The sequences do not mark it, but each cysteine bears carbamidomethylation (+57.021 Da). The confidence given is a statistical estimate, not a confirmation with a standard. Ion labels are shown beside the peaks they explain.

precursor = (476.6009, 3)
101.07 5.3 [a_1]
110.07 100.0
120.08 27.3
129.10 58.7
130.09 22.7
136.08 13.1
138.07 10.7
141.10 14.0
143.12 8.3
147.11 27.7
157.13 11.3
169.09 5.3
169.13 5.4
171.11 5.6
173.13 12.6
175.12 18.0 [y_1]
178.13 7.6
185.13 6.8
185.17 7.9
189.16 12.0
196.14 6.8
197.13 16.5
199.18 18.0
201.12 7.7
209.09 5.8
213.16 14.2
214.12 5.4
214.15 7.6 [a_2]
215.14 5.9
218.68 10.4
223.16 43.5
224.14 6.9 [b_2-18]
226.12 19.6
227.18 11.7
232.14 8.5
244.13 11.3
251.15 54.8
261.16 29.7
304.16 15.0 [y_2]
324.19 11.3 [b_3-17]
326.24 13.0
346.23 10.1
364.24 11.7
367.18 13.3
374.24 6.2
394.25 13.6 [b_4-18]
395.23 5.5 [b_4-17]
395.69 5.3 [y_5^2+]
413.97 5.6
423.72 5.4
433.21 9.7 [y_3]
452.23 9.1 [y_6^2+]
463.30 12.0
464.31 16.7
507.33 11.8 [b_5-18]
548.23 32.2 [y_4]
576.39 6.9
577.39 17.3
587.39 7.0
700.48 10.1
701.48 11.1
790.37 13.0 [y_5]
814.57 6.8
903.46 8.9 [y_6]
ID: QLVALLK[GG]DEER (almost certain)
Modifications: a diglycine remnant of ubiquitin on K7; Theoretical neutral mass: 1426.7780 Da; Mass error: +2.0 ppm; Intensity explained: 18%; Bond coverage: 6 of 10; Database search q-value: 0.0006; Protein match: Epsin-2 (EPN2, O95208); Neutral mass: 1426.781 Da; Residues whose order the peaks leave open: Q1-L5
Another precursor seems to contribute: HLIVLINK (2+), giving 147.11 (y_1) | 251.15 (b_2) | 261.16 (y_2) | 364.24 (b_3) | 374.24 (y_3) | 463.30 (b_4) | 576.39 (b_5)

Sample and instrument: Sample from Homo sapiens. The digestion used trypsin. Fragment spectra were generated by HCD and measured on Q Exactive.